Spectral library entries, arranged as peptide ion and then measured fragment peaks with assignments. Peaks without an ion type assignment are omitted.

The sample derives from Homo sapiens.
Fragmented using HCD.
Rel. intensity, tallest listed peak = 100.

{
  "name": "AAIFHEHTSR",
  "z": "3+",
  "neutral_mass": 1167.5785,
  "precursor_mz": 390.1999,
  "peaks": {"110.072": [36, "imm(H)"], "115.088": [38, "a2"], "120.082": [21, "imm(F)"], "143.082": [19, "b2"], "157.135": [20, "internal AI-CO"], "158.093": [2, "y1-NH3"], "175.120": [20, "y1"], "185.129": [5, "internal AI"], "221.105": [8, "internal HT-H2O"], "233.166": [19, "internal IF-CO"], "239.115": [11, "internal HT"], "249.100": [20, "internal HE-H2O"], "256.167": [2, "b3"], "257.141": [11, "internal FH-CO"], "261.161": [3, "internal IF"], "262.152": [11, "y2"], "267.110": [27, "internal HE"], "285.136": [61, "internal FH"], "306.151": [3, "y5-H2O++"], "345.191": [4, "y3-H2O"], "346.172": [2, "y3-NH3"], "363.201": [26, "y3"], "374.680": [10, "y6-H2O++"], "383.685": [58, "y6++"], "396.169": [5, "internal FHE-H2O"], "398.221": [11, "internal IFH"], "414.180": [15, "internal FHE"], "448.215": [7, "y7-H2O++"], "457.220": [26, "y7++"], "482.250": [17, "y4-H2O"], "500.260": [95, "y4"], "513.762": [5, "y8++"], "527.265": [3, "internal IFHE"], "549.281": [2, "y9++"], "611.293": [21, "y5-H2O"], "629.304": [100, "y5"], "748.350": [3, "y6-H2O"], "749.335": [2, "y6-NH3"], "766.363": [36, "y6"], "913.435": [10, "y7"]}
}
Match probability: 0.99

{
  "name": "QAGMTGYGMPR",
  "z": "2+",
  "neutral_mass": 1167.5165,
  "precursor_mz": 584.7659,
  "peaks": {"101.071": [14, "a1"], "104.053": [11, "imm(M)"], "136.076": [40, "imm(Y)"], "172.108": [27, "a2"], "175.119": [30, "y1"], "182.092": [23, "b2-H2O"], "183.076": [9, "b2-NH3"], "200.103": [23, "b2"], "239.114": [10, "b3-H2O"], "255.144": [24, "y2-NH3"], "257.124": [10, "b3"], "272.172": [27, "y2"], "460.232": [36, "y4"], "472.183": [15, "b5-NH3"], "575.759": [100, "parent-H2O++"], "623.295": [23, "y5"], "680.317": [72, "y6"], "781.364": [66, "y7"], "912.403": [10, "y8"], "969.427": [63, "y9"], "1040.465": [13, "y10"]}
}
Match probability: 0.99

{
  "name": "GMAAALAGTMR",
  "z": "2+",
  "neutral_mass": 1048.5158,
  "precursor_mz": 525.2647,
  "peaks": {"74.061": [18, "imm(T)"], "86.097": [100, "imm(L/I)"], "104.053": [12, "imm(M)"], "115.087": [10, "internal AA-CO"], "143.081": [14, "internal AA"], "157.134": [9, "internal AL-CO"], "161.074": [54, "a2"], "175.119": [33, "y1"], "185.128": [10, "internal AL"], "189.069": [85, "b2"], "214.118": [18, "internal AAA"], "260.106": [70, "b3"], "289.134": [7, "y2-NH3"], "303.147": [5, "a4"], "306.160": [4, "y2"], "331.142": [18, "b4"], "402.180": [13, "b5"], "464.229": [66, "y4"], "535.266": [100, "y5"], "648.350": [75, "y6"], "719.387": [87, "y7"], "773.404": [14, "y8-NH3"], "790.424": [50, "y8"], "861.461": [45, "y9"]}
}
Match probability: 0.99